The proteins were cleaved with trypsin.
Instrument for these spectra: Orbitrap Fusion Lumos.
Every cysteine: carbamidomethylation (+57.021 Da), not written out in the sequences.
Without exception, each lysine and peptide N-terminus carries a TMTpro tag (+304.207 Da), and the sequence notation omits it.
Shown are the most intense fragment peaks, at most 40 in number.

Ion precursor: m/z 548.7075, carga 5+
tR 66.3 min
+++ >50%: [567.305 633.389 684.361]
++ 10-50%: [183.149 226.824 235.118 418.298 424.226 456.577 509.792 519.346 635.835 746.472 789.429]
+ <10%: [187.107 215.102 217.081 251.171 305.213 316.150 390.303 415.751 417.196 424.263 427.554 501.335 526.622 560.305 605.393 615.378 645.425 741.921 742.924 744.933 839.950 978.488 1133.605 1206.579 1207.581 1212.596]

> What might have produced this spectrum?
ITNITDVTPIPHN[Deamidated]GCRPPK
Certainty: 99%

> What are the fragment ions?
int. DV-CO = 187.107, int. DV = 215.102, int. TD = 217.081, int. PH = 235.118, tag ion = 305.213, int. TDV = 316.150, a1 = 390.303, int. TDVT = 417.196, b1 = 418.298, y8^3 = 424.226, y9^3 = 456.577, b2-H2O = 501.335, y6^2 = 509.792, b2 = 519.346, y11^3 = 526.622, y12^3 = 560.305, y7^2 = 567.305, a3 = 605.393, b3-H2O = 615.378, b3 = 633.389, y8^2 = 635.835, y3 = 645.425, y9^2 = 684.361, b4 = 746.472, y11^2 = 789.429, y12^2 = 839.950, y7 = 1133.605

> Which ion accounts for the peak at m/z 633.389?
That's b3 at m/z 633.389, in other words the first 3 residues (ITN), charge 1+.

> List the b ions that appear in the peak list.
b1, b2, b3 and b4.

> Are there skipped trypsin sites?
Zero.

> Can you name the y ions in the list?
y3, y6, y7, y8, y9, y11 and y12.